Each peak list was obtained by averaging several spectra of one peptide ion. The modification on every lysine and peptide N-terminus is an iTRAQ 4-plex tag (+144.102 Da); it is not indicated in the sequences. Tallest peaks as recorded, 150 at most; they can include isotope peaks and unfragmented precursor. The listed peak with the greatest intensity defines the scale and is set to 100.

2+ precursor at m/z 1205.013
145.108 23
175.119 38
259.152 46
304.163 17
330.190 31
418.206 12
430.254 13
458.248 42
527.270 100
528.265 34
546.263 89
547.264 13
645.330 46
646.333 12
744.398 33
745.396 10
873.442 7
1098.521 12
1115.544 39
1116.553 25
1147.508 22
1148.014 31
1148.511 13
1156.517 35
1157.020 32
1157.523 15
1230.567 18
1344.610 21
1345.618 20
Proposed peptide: NAQS(+79.97)PNNDNDQNEVVGANER
Reliability: 99%
Intensity explained: 83%
Backbone bonds with an ion: 13 of 19
Order not shown by the fragments: S4-D8, Q11-N12, G16-A17
Peak identities: intact tag 145.11, y(1) 175.12, b(1) 259.15, y(2) 304.16, b(2) 330.19, y(3) 418.21, a(3) 430.25, b(3) 458.25, b(4)-H3PO4 527.27, b(4)-H3PO4 iso1 528.27, y(5) 546.26, y(5) iso1 547.26, y(6) 645.33, y(6) iso1 646.33, y(7) 744.40, y(7) iso1 745.40, y(8) 873.44, y(10)-NH3 1098.52, y(10) 1115.54, y(10) iso1 1116.55, y(11) 1230.57, y(12) 1344.61, y(12) iso1 1345.62

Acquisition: Biological source: Plasmodium falciparum. Fragmentation = HCD.